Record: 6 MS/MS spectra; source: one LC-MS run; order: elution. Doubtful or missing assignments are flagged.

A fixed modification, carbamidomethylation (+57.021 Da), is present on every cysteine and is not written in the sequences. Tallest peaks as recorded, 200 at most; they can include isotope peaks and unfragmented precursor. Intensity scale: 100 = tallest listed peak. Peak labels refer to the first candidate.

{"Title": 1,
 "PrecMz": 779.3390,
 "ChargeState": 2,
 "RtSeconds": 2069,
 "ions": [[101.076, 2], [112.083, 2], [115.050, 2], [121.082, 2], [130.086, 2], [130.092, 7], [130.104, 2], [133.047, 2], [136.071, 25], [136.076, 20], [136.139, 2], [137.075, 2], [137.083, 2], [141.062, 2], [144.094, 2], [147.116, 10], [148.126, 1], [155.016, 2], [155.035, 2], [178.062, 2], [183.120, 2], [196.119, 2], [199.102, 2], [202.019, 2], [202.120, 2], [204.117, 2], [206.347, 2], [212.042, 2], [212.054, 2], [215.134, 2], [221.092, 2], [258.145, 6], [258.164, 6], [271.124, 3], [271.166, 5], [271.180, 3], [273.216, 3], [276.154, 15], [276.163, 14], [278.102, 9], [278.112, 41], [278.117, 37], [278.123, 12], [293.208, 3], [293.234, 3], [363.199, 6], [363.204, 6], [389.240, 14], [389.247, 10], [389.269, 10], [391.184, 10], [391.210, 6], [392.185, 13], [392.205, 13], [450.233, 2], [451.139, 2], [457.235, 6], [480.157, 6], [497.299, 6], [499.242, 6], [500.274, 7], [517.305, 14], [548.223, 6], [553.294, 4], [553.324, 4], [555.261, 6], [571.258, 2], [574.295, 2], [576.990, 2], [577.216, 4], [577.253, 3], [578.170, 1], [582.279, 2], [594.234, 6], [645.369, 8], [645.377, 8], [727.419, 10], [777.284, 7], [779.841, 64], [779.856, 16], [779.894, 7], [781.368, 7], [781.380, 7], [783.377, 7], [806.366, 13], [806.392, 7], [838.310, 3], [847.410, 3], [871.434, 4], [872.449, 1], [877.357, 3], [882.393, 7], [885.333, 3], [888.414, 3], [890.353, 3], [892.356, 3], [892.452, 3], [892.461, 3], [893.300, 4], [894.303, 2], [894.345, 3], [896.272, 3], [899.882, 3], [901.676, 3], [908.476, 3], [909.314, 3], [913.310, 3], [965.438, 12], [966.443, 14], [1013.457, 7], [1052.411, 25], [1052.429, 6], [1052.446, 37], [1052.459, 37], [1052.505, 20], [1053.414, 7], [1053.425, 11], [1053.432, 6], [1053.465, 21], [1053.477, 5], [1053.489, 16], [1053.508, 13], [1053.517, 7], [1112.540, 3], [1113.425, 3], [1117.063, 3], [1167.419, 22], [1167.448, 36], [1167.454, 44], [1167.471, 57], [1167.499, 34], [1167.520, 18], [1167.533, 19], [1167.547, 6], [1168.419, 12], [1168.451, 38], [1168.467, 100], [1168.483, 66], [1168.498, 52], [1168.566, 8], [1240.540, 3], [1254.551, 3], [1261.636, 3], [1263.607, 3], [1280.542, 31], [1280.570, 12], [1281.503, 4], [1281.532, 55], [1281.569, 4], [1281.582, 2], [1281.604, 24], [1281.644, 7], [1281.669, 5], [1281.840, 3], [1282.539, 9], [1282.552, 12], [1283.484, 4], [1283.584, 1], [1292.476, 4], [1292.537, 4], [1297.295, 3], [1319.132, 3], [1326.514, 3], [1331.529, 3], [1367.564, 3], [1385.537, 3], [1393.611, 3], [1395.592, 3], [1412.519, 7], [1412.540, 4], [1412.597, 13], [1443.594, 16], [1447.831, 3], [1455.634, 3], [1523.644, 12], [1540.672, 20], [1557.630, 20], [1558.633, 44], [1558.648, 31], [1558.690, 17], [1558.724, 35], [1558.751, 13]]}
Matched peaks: [(115.050, "b2"), (130.086, "y1-NH3"), (136.076, "immonium Y"), (258.145, "y2-H2O"), (276.154, "y2"), (278.112, "b3"), (389.240, "y3"), (500.274, "y4-NH3"), (517.305, "y4"), (645.369, "y5"), (913.310, "b8"), (1052.446, "y8"), (1167.471, "y9"), (1280.570, "y10"), (1281.569, "y10 isotope"), (1443.594, "y11")]
Top candidate: GGYIDSCCQQLEK (probable)

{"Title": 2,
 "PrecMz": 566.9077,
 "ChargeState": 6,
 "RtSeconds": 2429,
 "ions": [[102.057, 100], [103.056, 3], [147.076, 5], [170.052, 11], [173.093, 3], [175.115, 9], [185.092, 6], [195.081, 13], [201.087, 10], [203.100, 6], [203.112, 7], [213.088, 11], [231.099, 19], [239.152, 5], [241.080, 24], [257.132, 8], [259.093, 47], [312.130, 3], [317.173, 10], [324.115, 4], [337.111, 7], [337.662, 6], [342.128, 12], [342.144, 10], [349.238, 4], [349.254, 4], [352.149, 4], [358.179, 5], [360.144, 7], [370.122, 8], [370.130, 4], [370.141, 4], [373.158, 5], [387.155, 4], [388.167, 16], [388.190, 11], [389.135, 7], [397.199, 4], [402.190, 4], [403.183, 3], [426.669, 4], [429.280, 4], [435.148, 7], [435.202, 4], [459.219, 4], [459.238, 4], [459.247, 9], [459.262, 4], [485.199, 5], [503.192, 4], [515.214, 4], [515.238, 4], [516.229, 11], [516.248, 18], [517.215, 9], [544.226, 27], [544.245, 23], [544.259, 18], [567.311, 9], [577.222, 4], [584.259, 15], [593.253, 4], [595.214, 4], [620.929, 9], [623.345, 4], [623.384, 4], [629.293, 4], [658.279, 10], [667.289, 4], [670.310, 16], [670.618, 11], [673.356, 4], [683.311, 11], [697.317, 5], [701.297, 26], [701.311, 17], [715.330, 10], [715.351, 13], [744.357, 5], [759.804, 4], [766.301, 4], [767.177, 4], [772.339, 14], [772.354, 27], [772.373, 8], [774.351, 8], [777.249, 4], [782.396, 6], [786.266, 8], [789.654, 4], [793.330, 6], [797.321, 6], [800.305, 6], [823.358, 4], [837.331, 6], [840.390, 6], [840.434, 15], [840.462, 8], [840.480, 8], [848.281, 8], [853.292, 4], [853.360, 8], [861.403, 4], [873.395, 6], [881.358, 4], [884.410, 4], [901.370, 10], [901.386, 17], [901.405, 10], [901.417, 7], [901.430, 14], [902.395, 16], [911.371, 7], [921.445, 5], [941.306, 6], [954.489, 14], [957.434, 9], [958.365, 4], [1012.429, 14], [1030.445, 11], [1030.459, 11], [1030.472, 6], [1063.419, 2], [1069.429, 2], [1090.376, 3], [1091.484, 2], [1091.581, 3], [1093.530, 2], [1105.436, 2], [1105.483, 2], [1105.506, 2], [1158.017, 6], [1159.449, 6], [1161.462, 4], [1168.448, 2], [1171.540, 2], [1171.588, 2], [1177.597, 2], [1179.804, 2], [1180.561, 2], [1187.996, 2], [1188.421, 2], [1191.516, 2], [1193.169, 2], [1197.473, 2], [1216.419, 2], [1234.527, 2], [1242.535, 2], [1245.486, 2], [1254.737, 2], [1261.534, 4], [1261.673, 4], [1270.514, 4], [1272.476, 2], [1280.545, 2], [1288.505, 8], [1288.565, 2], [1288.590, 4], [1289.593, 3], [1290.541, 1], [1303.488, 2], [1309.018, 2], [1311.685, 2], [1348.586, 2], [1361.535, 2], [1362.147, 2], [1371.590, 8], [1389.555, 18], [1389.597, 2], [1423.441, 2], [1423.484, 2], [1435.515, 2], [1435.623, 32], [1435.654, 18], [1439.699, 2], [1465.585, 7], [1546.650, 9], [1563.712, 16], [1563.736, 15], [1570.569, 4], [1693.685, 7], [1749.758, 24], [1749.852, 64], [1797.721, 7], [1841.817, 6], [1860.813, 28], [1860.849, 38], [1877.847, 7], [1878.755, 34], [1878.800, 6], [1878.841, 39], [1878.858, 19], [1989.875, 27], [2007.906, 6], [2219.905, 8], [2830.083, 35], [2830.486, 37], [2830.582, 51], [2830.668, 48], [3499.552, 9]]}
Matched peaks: [(459.247, "y3"), (515.214, "internal EQEQ"), (683.311, "b5-H2O"), (701.311, "b5"), (744.357, "a6"), (759.804, "b12^2+"), (772.354, "b6"), (840.434, "y6"), (873.395, "a7"), (901.386, "b7"), (954.489, "y7"), (1012.429, "b8-H2O"), (1030.445, "b8"), (1270.514, "b10-H2O"), (1288.505, "b10"), (1288.590, "y10-H2O"), (1289.593, "y10-H2O isotope"), (1348.586, "y22^2+"), (1389.555, "b11"), (1435.654, "y11"), (1563.712, "y12"), (1749.758, "y14"), (1860.813, "y15-H2O"), (1878.841, "y15"), (1989.875, "y16-H2O"), (2007.906, "y16"), (2219.905, "y18-H2O")]
Top candidate: [Dimethyl]-EREEEAEEEETEEGEQEQSHNPFHFHR (possible)

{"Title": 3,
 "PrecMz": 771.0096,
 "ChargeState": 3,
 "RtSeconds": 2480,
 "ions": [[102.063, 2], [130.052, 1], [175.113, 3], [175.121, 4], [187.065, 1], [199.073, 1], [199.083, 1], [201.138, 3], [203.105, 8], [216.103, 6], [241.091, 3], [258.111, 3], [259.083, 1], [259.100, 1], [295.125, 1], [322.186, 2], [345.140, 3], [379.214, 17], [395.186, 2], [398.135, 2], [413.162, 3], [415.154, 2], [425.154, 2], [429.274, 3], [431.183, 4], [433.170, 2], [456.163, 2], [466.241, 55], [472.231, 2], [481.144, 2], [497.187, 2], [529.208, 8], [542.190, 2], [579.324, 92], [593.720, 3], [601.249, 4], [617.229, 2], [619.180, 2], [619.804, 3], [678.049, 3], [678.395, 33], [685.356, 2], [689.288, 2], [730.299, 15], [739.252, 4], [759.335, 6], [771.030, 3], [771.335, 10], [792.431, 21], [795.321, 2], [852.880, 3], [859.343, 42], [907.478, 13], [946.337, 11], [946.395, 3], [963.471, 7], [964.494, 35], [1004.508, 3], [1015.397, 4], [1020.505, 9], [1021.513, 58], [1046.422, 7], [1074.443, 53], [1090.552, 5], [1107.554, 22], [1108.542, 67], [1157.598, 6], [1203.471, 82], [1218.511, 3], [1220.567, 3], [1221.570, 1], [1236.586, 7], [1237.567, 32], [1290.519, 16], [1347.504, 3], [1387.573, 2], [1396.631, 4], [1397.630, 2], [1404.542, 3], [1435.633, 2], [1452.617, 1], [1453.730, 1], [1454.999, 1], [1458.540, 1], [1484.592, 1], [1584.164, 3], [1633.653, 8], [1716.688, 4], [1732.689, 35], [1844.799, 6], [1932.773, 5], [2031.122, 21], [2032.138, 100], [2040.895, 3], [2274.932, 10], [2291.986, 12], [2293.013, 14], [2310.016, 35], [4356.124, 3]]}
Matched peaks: [(175.121, "y1"), (322.186, "y2"), (345.140, "internal ESQ"), (379.214, "y3"), (466.241, "y4"), (529.208, "b9-NH3^2+"), (579.324, "y5"), (593.720, "b10-NH3^2+"), (601.249, "b5"), (678.395, "y6"), (730.299, "b6"), (792.431, "y7"), (859.343, "b7"), (907.478, "y8"), (964.494, "y9"), (1021.513, "y10"), (1074.443, "b9"), (1108.542, "y11"), (1203.471, "b10"), (1220.567, "y12-NH3"), (1221.570, "y12-NH3 isotope"), (1237.567, "y12"), (1290.519, "b11"), (1347.504, "b12"), (1404.542, "b13"), (1435.633, "y14-NH3"), (1633.653, "b15"), (1732.689, "b16"), (1932.773, "b18")]
Top candidate: GEREEEESQESGGN[Deamidated]NVLSGFR (confident)

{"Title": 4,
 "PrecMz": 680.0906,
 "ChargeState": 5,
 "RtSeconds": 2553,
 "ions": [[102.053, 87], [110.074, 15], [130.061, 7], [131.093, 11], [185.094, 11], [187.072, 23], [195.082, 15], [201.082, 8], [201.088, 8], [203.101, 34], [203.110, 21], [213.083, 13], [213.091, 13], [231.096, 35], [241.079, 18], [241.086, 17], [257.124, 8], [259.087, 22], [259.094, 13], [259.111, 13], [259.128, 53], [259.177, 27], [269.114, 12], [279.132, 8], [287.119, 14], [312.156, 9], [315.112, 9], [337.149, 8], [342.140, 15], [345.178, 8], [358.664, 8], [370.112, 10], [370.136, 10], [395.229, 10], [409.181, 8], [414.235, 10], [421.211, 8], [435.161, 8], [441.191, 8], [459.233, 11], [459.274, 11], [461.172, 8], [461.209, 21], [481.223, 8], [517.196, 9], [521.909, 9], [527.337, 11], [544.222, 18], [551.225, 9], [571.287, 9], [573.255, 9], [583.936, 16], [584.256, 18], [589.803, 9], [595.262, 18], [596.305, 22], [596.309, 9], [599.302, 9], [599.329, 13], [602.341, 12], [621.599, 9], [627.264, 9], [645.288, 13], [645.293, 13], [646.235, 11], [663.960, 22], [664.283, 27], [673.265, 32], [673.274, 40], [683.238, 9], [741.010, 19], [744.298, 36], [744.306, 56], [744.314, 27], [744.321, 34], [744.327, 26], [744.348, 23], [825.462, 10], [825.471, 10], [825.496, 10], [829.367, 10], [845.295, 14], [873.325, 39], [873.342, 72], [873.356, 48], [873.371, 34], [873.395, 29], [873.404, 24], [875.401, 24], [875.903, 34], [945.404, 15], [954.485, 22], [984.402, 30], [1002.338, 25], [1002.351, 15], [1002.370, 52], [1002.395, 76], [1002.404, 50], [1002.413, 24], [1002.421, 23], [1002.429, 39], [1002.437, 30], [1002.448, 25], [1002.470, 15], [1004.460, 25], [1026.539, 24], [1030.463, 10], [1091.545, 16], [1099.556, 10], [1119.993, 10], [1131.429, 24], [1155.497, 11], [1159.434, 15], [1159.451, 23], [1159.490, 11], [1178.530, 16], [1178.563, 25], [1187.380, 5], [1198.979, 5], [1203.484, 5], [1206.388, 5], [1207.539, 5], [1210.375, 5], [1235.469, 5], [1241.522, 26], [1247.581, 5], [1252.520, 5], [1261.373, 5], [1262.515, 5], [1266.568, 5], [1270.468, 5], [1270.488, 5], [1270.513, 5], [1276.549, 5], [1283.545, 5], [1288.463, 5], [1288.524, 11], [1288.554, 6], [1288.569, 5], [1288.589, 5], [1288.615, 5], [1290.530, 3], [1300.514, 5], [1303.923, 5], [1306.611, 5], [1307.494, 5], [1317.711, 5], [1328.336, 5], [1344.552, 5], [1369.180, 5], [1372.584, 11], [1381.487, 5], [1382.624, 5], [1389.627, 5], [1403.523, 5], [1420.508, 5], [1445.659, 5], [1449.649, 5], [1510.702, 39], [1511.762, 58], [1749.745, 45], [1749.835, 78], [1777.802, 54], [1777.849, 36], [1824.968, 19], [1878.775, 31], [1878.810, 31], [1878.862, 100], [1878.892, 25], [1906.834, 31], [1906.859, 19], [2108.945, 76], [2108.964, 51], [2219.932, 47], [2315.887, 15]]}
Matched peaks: [(110.074, "immonium H"), (521.909, "y12^3+"), (583.936, "y14^3+"), (596.305, "y4"), (645.293, "y10-NH3^2+"), (875.401, "y14^2+"), (875.903, "y14^2+ isotope"), (954.485, "y7"), (1004.460, "y16^2+"), (1091.545, "y8"), (1159.490, "b9"), (1178.563, "y9"), (1270.513, "b10-H2O"), (1288.524, "b10"), (1288.615, "y10-H2O"), (1306.611, "y10"), (1878.810, "y15"), (2108.945, "y17"), (2219.932, "y18-H2O")]
Top candidate: [Dimethyl]-EREEEAEEEETEEGEQEQSHNPFHFHR (possible)

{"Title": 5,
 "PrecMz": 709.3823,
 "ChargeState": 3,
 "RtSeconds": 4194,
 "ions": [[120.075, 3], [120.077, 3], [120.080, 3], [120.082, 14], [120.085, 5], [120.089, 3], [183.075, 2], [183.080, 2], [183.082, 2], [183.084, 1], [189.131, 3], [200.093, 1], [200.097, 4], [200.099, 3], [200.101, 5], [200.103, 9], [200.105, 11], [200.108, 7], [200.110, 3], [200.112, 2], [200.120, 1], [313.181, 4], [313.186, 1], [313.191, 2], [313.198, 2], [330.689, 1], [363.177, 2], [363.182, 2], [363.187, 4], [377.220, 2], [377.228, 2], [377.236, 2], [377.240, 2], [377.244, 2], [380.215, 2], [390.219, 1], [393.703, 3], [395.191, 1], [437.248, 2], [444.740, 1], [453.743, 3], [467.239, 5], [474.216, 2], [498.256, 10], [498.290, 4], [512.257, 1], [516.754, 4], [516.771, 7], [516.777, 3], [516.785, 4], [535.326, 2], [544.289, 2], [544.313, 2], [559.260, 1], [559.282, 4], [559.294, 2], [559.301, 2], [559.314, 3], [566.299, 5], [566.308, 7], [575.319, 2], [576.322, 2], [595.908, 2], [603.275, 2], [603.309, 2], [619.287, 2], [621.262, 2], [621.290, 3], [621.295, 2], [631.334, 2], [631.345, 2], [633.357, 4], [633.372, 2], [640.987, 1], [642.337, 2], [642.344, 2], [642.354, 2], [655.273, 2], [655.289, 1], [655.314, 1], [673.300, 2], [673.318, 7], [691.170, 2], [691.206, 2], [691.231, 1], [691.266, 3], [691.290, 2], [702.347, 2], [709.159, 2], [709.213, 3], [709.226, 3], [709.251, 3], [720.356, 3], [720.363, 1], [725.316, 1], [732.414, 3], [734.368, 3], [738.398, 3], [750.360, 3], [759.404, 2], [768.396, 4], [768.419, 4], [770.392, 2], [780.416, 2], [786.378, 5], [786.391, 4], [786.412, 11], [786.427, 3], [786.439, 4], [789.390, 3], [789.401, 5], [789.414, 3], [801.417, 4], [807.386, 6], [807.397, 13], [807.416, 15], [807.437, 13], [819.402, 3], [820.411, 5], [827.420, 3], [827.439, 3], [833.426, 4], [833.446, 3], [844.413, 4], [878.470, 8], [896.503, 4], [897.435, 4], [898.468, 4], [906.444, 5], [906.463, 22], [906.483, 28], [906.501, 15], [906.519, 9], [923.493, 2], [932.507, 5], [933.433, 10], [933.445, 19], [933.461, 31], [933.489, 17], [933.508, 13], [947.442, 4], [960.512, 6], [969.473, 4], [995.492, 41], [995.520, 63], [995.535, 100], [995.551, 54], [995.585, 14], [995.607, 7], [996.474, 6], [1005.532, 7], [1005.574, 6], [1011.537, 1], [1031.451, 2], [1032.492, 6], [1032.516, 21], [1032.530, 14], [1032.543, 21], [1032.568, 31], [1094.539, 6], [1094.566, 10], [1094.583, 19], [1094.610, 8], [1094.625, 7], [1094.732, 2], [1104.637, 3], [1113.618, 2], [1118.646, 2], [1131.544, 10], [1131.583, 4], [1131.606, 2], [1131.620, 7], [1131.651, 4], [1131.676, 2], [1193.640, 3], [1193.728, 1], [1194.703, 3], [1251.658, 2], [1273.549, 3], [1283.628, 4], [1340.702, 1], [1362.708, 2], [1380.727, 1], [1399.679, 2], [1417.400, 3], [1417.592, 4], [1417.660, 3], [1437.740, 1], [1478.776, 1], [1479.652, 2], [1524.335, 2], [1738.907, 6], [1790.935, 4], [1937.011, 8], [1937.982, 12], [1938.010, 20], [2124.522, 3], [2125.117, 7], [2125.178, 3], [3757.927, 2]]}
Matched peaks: [(120.082, "immonium F"), (183.075, "b2-NH3"), (200.103, "b2"), (313.181, "b3"), (363.177, "internal PAGH"), (544.313, "internal PVTFV"), (559.294, "internal PAGHPV"), (633.357, "y6"), (655.314, "b7-H2O"), (673.318, "b7"), (738.398, "b15-H2O^2+"), (768.396, "b8-H2O"), (786.391, "b8"), (827.439, "y8"), (898.468, "y9"), (933.461, "b9"), (960.512, "b19-H2O^2+"), (995.535, "y10"), (1032.530, "b10"), (1094.610, "y11"), (1131.620, "b11"), (1193.640, "y12"), (1790.935, "b18"), (1938.010, "b19")]
Top candidate: AQLSTGDIFVVPAGHPVTFVA (possible); or AQLSTGDLFVVPAGHPVTFVA (possible)
The I/L forms fit the peaks equally well.

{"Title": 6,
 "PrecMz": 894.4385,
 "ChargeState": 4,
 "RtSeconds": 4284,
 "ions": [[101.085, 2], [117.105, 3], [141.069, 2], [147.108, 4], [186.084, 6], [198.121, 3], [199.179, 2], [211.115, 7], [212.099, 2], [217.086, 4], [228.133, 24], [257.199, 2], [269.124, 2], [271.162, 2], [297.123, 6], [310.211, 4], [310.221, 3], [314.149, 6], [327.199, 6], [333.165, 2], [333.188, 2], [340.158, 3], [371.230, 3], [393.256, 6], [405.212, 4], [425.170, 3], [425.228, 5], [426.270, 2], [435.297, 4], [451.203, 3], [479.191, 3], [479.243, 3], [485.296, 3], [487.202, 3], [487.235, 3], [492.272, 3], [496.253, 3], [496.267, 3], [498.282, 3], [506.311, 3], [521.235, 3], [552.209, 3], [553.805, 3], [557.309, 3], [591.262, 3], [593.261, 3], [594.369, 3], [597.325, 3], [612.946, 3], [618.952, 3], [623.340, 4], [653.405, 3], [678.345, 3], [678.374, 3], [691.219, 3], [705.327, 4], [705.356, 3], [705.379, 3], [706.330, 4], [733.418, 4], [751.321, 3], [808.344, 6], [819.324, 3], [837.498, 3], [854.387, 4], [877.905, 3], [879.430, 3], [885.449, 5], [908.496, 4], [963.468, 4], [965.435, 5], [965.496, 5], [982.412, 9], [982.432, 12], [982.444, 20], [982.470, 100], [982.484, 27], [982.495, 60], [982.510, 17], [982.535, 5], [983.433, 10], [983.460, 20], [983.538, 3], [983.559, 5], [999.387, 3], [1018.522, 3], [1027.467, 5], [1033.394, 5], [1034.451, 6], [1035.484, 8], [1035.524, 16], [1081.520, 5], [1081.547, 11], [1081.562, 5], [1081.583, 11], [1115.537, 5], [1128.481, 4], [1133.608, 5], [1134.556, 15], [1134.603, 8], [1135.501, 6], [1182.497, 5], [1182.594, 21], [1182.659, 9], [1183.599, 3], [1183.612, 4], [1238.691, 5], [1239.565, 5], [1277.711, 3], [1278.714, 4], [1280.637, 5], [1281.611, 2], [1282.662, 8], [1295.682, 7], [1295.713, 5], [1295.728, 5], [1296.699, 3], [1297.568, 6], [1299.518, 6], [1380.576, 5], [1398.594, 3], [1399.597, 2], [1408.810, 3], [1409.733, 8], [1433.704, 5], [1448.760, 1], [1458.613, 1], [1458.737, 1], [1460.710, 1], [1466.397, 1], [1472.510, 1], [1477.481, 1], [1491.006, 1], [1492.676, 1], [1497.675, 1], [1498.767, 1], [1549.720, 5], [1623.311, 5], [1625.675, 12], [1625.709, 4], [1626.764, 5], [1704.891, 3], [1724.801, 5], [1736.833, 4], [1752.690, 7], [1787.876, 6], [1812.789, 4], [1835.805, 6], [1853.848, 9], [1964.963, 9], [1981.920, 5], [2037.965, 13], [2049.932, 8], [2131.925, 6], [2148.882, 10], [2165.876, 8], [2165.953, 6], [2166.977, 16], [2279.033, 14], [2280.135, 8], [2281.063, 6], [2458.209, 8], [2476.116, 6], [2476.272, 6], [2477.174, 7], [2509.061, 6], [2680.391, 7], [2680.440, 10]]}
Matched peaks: [(228.133, "b2"), (314.149, "internal QGQ"), (327.199, "b3"), (425.228, "y3"), (426.270, "b4"), (496.253, "y4"), (854.387, "b16-NH3^2+"), (982.444, "b18-H2O^2+"), (982.484, "y8"), (1035.484, "b10"), (1081.520, "y19-NH3^2+"), (1081.547, "y9"), (1134.556, "b11"), (1182.594, "y10"), (1183.599, "y10 isotope"), (1281.611, "b12"), (1295.682, "y11"), (1625.709, "b15"), (1704.891, "y15-NH3"), (1724.801, "b16"), (1787.876, "parent^2+"), (1835.805, "b17-H2O"), (1853.848, "b17"), (1981.920, "b18"), (2166.977, "b20"), (2477.174, "b23-NH3")]
Top candidate: VQVVNHN[Deamidated]GDAVFDDNVEQGQLLTVPQNFAFMK (likely); or VQVVN[Deamidated]HNGDAVFDDNVEQGQLLTVPQNFAFMK (unlikely)
Localization is not certain.

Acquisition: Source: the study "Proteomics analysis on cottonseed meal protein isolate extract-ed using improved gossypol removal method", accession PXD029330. The sample was sourced from Gossypium hirsutum. The study developed an alkaline extraction with an acidified ethanol gossypol-removal step to make a cottonseed meal protein isolate fit for human food. Label-free shotgun proteomics compared the isolate before and after gossypol removal, with three biological replicates each. Digestibility fractions from an in vitro pepsin and trypsin/chymotrypsin assay were also profiled. Alkaline protein extraction and acid precipitation, then 0.34 M phosphoric acid in 95% ethanol gossypol removal. Filter-based trypsin digestion. Nano-LC C18, 75 min gradient, TripleTOF 6600 data-dependent acquisition, top 30 precursors. Recorded for this sample: material: cottonseed meal protein isolate; treatment: gossypol removal (phosphoric acid in ethanol). The protein sample was treated with trypsin for digestion. MS used: TripleTOF 6600.